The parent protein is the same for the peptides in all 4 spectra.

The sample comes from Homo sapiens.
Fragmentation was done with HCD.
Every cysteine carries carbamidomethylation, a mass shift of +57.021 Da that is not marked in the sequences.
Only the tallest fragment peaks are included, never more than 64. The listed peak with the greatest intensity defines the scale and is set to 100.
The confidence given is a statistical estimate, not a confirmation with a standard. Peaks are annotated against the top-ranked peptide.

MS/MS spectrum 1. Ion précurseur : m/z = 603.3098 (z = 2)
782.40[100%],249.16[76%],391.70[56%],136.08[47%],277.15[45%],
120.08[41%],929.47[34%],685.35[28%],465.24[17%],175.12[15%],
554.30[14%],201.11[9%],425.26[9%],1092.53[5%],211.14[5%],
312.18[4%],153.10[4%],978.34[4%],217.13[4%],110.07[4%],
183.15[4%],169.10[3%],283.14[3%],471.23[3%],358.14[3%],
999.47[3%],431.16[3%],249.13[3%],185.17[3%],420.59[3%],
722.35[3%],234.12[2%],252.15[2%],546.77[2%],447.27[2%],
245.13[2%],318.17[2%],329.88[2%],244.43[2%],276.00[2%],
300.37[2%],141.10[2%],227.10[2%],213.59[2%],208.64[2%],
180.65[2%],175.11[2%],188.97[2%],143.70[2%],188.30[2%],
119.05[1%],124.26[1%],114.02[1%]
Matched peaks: 175.12 y1+ | 312.18 y2+ | 425.26 y3+ | 554.30 y4+ | 685.35 y5+ | 782.40 y6+ | 391.70 y6++ | 929.47 y7+ | 465.24 y7++ | 1092.53 y8+ | 546.77 y8++ | 277.15 b2+ | 249.16 a2+ | 217.13 FP-CO internal | 245.13 FP internal | 358.14 PME internal | 110.07 imm(H) | 120.08 imm(F) | 136.08 imm(Y)
Candidates, best first:
1. LYFPMELHR (99%)

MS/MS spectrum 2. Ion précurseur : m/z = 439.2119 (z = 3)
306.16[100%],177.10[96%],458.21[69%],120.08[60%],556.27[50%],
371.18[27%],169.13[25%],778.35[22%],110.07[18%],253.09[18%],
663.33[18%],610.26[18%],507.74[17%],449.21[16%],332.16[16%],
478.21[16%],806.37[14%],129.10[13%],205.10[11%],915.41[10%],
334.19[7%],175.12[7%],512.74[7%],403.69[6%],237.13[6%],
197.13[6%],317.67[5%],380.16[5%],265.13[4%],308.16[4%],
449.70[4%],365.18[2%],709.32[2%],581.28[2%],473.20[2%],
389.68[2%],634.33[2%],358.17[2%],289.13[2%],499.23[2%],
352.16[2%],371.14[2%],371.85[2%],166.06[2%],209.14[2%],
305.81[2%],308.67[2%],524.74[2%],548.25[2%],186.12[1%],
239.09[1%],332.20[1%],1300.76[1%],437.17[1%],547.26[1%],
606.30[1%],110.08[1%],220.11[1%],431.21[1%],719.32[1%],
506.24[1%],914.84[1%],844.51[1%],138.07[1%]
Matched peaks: 175.12 y1+ | 306.16 y2+ | 478.21 y4+ | 606.30 y5+ | 663.33 y6+ | 332.16 y6++ | 778.35 y7+ | 389.68 y7++ | 915.41 y8+ | 458.21 y8++ | 507.74 y9++ | 556.27 y10++ | 371.18 y10+++ | 205.10 b2+ | 289.13 y2-NH3+ | 449.70 y8-NH3++ | 499.23 y9-NH3++ | 547.26 y10-H2O++ | 177.10 a2+ | 169.13 PV-CO internal | 186.12 GK internal | 197.13 PV internal | 209.14 VH-CO internal | 237.13 VH internal | 253.09 HD internal | 334.19 PVH internal | 352.16 VHD internal | 358.17 DGKG internal | 506.24 PVHDG internal | 634.33 PVHDGK internal | 110.07 imm(H) | 120.08 imm(F)
Candidates, best first:
1. GFPVHDGKGDMR (99%)

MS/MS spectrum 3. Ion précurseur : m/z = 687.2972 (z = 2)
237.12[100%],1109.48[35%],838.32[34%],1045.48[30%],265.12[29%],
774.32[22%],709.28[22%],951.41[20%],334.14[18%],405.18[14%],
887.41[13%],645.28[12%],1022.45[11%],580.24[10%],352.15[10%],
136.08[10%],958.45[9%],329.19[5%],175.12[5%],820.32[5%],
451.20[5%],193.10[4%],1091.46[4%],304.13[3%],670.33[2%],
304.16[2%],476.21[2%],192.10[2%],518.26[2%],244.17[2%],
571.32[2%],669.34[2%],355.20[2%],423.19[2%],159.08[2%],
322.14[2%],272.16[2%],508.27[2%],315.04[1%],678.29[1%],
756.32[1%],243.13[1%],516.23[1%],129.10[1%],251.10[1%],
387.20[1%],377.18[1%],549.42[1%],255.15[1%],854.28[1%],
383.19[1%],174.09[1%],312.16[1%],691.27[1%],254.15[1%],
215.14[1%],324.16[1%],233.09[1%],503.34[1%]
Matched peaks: 175.12 y1+ | 304.16 y2+ | 451.20 y3+ | 580.24 y4+ | 709.28 y5+ | 838.32 y6+ | 951.41 y7+ | 476.21 y7++ | 1022.45 y8+ | 1109.48 y9+ | 265.12 b2+ | 352.15 b3+ | 423.19 b4+ | 387.20 y3-CH4SO+ | 645.28 y5-CH4SO+ | 691.27 y5-H2O+ | 774.32 y6-CH4SO+ | 820.32 y6-H2O+ | 887.41 y7-CH4SO+ | 958.45 y8-CH4SO+ | 1045.48 y9-CH4SO+ | 1091.46 y9-H2O+ | 334.14 b3-H2O+ | 405.18 b4-H2O+ | 518.26 b5-H2O+ | 237.12 a2+ | 324.16 a3+ | 678.29 parent-H2O++ | 159.08 SA internal | 215.14 LE-CO internal | 233.09 YS-H2O internal | 243.13 LE internal | 251.10 YS internal | 254.15 SAL-H2O internal | 272.16 SAL internal | 304.13 YSA-H2O internal | 322.14 YSA internal | 136.08 imm(Y)
Candidates, best first:
1. TYSALEEEM(+15.99)ER (99%)

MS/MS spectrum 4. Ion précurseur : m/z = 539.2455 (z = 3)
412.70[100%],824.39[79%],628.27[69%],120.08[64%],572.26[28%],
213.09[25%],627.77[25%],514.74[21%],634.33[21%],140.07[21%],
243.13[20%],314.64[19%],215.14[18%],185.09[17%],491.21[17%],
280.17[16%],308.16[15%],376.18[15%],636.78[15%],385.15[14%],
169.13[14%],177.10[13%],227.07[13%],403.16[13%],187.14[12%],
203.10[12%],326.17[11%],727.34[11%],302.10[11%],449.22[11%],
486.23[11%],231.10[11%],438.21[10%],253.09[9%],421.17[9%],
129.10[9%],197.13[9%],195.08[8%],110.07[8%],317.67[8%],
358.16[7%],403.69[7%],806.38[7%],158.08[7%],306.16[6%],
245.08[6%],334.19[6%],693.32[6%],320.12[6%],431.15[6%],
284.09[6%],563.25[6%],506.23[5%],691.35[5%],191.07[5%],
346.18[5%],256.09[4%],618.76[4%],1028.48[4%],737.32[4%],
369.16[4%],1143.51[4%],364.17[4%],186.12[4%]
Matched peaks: 191.07 y2+ | 376.18 y4+ | 491.21 y5+ | 628.27 y6+ | 314.64 y6++ | 727.34 y7+ | 364.17 y7++ | 824.39 y8+ | 412.70 y8++ | 486.23 y9++ | 1028.48 y10+ | 514.74 y10++ | 1143.51 y11+ | 572.26 y11++ | 636.78 y12++ | 693.32 y13++ | 231.10 b2+ | 806.38 y8-H2O+ | 403.69 y8-H2O++ | 506.23 y10-NH3++ | 627.77 y12-H2O++ | 213.09 b2-H2O+ | 326.17 b3-H2O+ | 203.10 a2+ | 169.13 PV-CO internal | 186.12 GK internal | 187.14 TL-CO internal | 197.13 PV internal | 215.14 TL internal | 227.07 ED-H2O internal | 243.13 LE internal | 245.08 ED internal | 253.09 HD internal | 284.09 EDG-H2O internal | 302.10 EDG internal | 320.12 DGF internal | 334.19 PVH internal | 358.16 LED internal | 438.21 HDGK internal | 449.22 PVHD internal | 634.33 PVHDGK internal | 110.07 imm(H) | 120.08 imm(F)
Candidates, best first:
1. ETLEDGFPVHDGKGD (99%)

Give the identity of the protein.
Heme oxygenase 2 (HMOX2, P30519).

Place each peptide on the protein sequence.
TYSALEEEMER (77-87), LYFPMELHR (97-105), ETLEDGFPVHDGKGD (247-261), GFPVHDGKGDMR (252-263).

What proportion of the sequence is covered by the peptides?
In residues: 37 of 316, or 12%.